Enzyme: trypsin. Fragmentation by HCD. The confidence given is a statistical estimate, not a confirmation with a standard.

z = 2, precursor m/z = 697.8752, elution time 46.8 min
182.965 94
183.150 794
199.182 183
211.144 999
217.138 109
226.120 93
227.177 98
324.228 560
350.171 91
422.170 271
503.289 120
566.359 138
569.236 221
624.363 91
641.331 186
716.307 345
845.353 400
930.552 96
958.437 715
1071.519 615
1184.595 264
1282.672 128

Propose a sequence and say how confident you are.
IPLILEFFC[+57.0215]DK, very strong

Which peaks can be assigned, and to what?
b2 = 211.144 | a2 = 183.150 | y7 = 958.437 | y8 = 1071.519 | b3 = 324.228 | y6 = 845.353 | y5 = 716.307 | y3 = 422.170 | y9 = 1184.595 | y4 = 569.236 | y10^2+ = 641.331 | internal LI-28 = 199.182 | internal PLILE = 566.359 | internal ILEF = 503.289 | internal LI = 227.177

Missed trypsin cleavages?
The peptide contains none.

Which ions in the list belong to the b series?
b2 and b3.